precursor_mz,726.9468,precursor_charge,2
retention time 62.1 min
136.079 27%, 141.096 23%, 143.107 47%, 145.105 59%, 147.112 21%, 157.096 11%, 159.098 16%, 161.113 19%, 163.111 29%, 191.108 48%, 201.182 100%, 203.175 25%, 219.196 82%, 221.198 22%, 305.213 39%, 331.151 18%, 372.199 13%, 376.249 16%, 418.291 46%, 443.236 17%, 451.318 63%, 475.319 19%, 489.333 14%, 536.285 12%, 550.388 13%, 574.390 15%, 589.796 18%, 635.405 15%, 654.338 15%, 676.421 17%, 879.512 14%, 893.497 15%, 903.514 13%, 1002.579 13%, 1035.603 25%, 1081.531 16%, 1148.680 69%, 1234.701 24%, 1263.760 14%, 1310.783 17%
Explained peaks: 451.318 [y1 +K(+304.21)]; 550.388 [y2 +V]; 879.512 [y5 +AEE]; 1035.603 [y7 +GV]; 475.319 [b2 +(+304.21)-LG]; 574.390 [b3 +V]; 903.514 [b6 +AEE]; 1002.579 [b7 +V]; 305.213 [cleaved tag]
Ranking: {"(+304.21)-LGVAEEVK(+304.21)": "high"}
Modified residues: an iTRAQ 8-plex tag on the N-terminus and an iTRAQ 8-plex tag on K8
Error: -1.3 ppm
Intensity explained: 20%
Bond coverage: 5 of 7
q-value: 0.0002
Measured neutral mass: 1451.879 Da
Order not shown by the fragments: A4-E6

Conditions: The study's record names Lupinus albus and Lupinus mutabilis. The digestion used trypsin. Spectra from Q Exactive.